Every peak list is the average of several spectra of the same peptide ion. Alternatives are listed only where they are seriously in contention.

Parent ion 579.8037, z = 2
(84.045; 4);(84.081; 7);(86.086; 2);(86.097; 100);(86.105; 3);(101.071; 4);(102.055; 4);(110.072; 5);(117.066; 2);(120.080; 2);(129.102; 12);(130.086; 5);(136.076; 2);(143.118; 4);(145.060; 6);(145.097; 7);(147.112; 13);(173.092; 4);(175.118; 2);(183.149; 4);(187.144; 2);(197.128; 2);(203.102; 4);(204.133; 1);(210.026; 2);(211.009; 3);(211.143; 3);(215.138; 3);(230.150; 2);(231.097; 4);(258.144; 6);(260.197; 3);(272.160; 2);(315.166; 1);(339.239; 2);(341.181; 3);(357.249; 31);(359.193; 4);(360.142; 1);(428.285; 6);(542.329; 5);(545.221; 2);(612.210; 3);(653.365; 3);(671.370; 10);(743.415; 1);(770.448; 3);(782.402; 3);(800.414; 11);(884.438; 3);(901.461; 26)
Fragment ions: 147.112 (y1 +K), 260.197 (y2 +L), 357.249 (y3 +P), 428.285 (y4 +A), 542.329 (y5 +N), 671.370 (y6 +E), 800.414 (y7 +E), 901.461 (y8 +T), 145.060 (b2 +SG), 258.144 (b3 +I), 359.193 (b4 +T), 129.102 (y1-H2O), 130.086 (y1-NH3), 339.239 (y3-H2O), 653.365 (y6-H2O), 782.402 (y7-H2O), 884.438 (y8-NH3), 341.181 (b4-H2O), 117.066 (a2), 230.150 (a3), 183.149 (PL-CO internal), 187.144 (IT-CO internal), 197.128 (IT-H2O internal), 203.102 (TE-CO internal), 211.143 (PL internal), 215.138 (IT internal), 231.097 (TE internal), 272.160 (GIT internal), 360.142 (TEE internal), 84.045 (E-H2O immonium), 84.081 (K-NH3 immonium), 86.097 (L/I immonium), 102.055 (E immonium)
Match: SGITEENAPLK
How sure: 99%
Bond coverage: 9 of 10

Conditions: Organism: Mus musculus. Dissociation method: HCD.